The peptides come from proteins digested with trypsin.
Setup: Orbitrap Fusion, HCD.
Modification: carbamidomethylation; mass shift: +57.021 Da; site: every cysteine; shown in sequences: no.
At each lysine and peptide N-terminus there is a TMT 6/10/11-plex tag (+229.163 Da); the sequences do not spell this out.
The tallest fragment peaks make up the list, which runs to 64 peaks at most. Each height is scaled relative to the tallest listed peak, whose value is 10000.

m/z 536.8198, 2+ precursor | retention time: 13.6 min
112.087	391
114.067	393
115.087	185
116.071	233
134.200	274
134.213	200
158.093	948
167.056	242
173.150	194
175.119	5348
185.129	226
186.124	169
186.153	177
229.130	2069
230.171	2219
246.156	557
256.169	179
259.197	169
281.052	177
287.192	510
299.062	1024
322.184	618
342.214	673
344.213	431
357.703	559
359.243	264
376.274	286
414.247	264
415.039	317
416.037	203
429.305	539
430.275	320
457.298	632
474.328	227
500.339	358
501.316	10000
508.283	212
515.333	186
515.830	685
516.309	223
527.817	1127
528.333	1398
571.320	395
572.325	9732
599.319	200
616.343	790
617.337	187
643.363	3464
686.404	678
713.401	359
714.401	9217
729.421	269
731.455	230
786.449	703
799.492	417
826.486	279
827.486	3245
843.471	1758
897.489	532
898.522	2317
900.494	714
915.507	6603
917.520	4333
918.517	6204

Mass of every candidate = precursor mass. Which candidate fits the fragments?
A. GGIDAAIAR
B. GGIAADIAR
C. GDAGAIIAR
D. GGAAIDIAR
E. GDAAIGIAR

Answer: A

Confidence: confident
Labelled peaks: 112.087 (R-NH3 immonium) | 158.093 (y1-NH3) | 175.119 (y1) | 185.129 (int AI) | 229.130 (y2-NH3) | 230.171 (whole tag) | 246.156 (y2) | 259.197 (a1) | 287.192 (b1) | 342.214 (y3-NH3) | 344.213 (b2) | 359.243 (y3) | 429.305 (a3) | 430.275 (y4) | 457.298 (b3) | 501.316 (y5) | 527.817 (parent-H2O++) | 572.325 (b4) | 599.319 (y6-NH3) | 616.343 (y6) | 643.363 (b5) | 686.404 (a6) | 714.401 (b6) | 729.421 (y7) | 786.449 (y8) | 799.492 (a7) | 827.486 (b7) | 898.522 (b8)